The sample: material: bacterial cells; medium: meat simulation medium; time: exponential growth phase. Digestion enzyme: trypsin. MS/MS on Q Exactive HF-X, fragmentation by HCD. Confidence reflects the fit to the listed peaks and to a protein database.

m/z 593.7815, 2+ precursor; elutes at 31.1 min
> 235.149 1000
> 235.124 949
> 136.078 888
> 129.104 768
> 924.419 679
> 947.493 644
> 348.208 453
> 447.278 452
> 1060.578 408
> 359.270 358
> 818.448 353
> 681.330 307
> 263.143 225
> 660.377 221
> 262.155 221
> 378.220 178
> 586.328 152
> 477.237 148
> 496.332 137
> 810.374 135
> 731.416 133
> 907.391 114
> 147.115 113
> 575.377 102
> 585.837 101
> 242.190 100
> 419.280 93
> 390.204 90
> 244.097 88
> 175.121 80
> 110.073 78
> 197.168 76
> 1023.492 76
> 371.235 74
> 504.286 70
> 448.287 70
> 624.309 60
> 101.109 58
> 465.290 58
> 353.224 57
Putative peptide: YVNEGFSGGEK (very strong, 99%)
Modified residues: none
Molecular formula: C52H75N13O19
Error: +15.4 ppm
Bond coverage: 8 of 10
Protein: Fe-S cluster assembly ATPase SufC (sufC, A0A291KH10)
Residues: 143-153
Measured neutral mass: 1185.548 Da
Fragment matches:
- 101.109: Imm-K
- 129.104: y1-H2O
- 136.078: Imm-Y
- 147.115: y1
- 235.149: a2
- 244.097: internal GGE
- 263.143: b2
- 390.204: y4
- 477.237: y5
- 624.309: y6
- 681.330: y7
- 810.374: y8
- 907.391: y9-NH3
- 924.419: y9
- 1023.492: y10